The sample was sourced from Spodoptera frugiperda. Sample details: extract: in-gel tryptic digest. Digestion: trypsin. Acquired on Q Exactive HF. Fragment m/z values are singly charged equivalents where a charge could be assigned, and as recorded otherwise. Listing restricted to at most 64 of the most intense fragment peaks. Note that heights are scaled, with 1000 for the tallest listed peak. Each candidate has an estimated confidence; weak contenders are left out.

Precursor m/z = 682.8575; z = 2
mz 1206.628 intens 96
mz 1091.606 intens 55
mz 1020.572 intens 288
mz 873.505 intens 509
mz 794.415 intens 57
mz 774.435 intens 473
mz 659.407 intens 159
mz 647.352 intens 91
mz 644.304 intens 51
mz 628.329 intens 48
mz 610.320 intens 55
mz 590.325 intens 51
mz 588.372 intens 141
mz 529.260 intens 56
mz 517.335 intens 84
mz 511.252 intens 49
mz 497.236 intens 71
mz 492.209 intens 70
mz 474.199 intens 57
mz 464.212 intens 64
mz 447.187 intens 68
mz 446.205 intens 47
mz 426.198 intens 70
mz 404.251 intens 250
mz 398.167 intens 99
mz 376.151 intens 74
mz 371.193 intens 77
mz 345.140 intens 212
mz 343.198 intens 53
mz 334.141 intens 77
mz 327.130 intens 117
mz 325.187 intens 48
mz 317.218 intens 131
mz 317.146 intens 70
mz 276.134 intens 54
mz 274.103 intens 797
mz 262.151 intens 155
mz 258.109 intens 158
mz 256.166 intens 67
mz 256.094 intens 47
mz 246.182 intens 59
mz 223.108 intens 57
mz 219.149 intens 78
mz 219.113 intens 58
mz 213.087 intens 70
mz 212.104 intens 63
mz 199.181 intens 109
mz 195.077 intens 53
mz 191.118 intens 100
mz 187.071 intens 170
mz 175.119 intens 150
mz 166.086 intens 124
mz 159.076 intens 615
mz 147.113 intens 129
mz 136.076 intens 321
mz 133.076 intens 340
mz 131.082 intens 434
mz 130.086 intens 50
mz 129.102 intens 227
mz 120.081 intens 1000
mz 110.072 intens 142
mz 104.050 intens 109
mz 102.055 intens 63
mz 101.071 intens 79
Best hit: SADAFVDAALSAVK, 99%
Precursor error: +1.5 ppm
Share of listed intensity explained: 70%
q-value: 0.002
Measured neutral mass: 1363.700 Da
Stretches of unproven order: S1-A2
Fragment matches: F immonium = 120.081; y1-H2O = 129.102; y1-NH3 = 130.086; a2 = 131.082; y1 = 147.113; b2 = 159.076; int AD = 187.071; int AF-CO = 191.118; int AF = 219.113; y2 = 246.182; b3-H2O = 256.094; int AAL = 256.166; int ADA = 258.109; b3 = 274.103; a4 = 317.146; y3 = 317.218; b4-H2O = 327.130; int DAF = 334.141; int AALS = 343.198; b4 = 345.140; int DAAL = 371.193; y4 = 404.251; a5 = 464.212; b5-H2O = 474.199; b5 = 492.209; y5 = 517.335; y6 = 588.372; y7 = 659.407; y8 = 774.435; y9 = 873.505; y10 = 1020.572; y11 = 1091.606; y12 = 1206.628